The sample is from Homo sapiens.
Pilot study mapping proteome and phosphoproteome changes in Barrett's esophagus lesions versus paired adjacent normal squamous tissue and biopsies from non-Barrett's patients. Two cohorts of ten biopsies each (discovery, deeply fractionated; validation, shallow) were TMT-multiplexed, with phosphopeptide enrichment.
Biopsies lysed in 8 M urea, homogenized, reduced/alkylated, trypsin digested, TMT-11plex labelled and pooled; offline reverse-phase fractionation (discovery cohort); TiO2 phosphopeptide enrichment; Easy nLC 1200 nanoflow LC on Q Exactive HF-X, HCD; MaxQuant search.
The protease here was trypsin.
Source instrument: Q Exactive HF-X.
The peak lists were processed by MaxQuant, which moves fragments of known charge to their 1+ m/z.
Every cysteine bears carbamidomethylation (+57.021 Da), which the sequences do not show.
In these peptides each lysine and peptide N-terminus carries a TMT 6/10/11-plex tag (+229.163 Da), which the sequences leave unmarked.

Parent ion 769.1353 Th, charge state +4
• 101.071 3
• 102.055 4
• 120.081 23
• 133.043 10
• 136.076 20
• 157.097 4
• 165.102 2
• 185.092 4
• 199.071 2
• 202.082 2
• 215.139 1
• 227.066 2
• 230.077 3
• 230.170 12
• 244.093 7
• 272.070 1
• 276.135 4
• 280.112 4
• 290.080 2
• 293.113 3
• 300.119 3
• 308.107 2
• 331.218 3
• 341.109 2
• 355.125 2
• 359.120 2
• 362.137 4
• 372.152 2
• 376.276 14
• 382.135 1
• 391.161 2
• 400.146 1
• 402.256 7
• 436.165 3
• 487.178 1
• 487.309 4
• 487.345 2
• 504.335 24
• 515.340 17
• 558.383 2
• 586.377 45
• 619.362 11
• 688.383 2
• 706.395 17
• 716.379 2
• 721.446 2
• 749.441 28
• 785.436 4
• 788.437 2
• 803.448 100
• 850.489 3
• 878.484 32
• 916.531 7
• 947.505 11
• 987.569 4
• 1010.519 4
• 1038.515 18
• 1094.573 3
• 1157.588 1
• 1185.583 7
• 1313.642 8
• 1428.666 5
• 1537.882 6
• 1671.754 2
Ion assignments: 803.448 -> y5+, 586.377 -> b4+, 878.484 -> b6+, 749.441 -> b5+, 504.335 -> y2+, 120.081 -> imm F, 136.076 -> imm Y, 1038.515 -> b7+, 515.340 -> b3+, 706.395 -> y4+, 376.276 -> y1+, 230.170 -> whole tag, 619.362 -> y3+, 133.043 -> imm C(cam), 1313.642 -> b9+, 1185.583 -> b8+, 916.531 -> y6+, 402.256 -> b2+, 244.093 -> int(QD), 1428.666 -> b10+, 102.055 -> imm E, 987.569 -> y7+, 185.092 -> int(PS), 157.097 -> int(PS-CO), 276.135 -> int(FQ), 487.309 -> y2-NH3+, 1010.519 -> a7+, 280.112 -> int(CF-CO), 785.436 -> y5-H2O+, 293.113 -> int(YE), 230.077 -> int(DN), 300.119 -> int(PSD), 850.489 -> a6+, 436.165 -> int(CFQ), 101.071 -> imm Q, 331.218 -> b1+, 721.446 -> a5+, 391.161 -> int(FQD), 308.107 -> int(CF), 290.080 -> int(EC), 1671.754 -> b12+, 202.082 -> int(NS), 359.120 -> int(DQD), 487.345 -> a3+, 558.383 -> a4+, 688.383 -> y4-H2O+, 372.152 -> int(QDQ), 1157.588 -> a8+, 215.139 -> int(TL), 487.178 -> int(QDQD), 272.070 -> int(EC-H2O)
Proposed peptides: {"TALAYECFQDQDNSTLALPSDQK": "firm"}
Modified residues: only the fixed ones
Precursor error: +0.2 ppm
Matched intensity: 92%
Backbone bonds with an ion: 18 of 22
Organism: Homo sapiens